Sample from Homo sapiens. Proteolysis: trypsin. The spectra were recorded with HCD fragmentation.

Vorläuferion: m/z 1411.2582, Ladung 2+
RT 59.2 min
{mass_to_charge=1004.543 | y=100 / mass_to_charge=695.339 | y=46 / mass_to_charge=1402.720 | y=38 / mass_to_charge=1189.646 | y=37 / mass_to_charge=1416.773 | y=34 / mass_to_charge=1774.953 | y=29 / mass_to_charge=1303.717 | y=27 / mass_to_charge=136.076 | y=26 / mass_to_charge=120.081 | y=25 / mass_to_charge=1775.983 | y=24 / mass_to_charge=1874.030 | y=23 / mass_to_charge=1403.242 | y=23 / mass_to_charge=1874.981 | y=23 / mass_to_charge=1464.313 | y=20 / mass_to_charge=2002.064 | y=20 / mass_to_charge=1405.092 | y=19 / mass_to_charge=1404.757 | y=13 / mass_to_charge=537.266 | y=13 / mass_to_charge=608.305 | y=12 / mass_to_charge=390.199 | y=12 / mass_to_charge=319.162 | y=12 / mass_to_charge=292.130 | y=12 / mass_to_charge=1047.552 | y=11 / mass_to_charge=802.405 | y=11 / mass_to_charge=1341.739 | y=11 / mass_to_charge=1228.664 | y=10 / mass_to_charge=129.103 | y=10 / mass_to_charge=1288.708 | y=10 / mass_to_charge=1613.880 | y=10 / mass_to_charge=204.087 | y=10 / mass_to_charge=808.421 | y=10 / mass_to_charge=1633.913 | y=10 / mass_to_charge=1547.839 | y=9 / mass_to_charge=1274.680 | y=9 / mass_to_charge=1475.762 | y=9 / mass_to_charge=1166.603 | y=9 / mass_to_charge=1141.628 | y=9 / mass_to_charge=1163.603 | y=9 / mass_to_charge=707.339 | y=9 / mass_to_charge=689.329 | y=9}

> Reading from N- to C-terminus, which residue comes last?
Lysine [K].

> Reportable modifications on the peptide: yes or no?
Nope.

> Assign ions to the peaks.
319.16 = y3 | 390.20 = y4 | 537.27 = y5 | 608.31 = y6 | 695.34 = y7 | 808.42 = y8 | 1004.54 = y10 | 1189.65 = y12 | 1303.72 = y13 | 1416.77 = y14 | 1547.84 = y15 | 1774.95 = y17 | 1874.03 = y18 | 2002.06 = y19 | 707.34 = b6 | 1047.55 = b9 | 1274.68 = b11 | 129.10 = y1-H2O | 689.33 = b6-H2O | 802.41 = b7-H2O | 1402.72 = precursor-NH3++ | 292.13 = int. YQ | 120.08 = Imm-F | 136.08 = Imm-Y

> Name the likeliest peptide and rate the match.
VYQSQTIQVNLMLNGKPVISAFAGDK (fairly confident)

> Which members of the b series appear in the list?
b6, b9 and b11.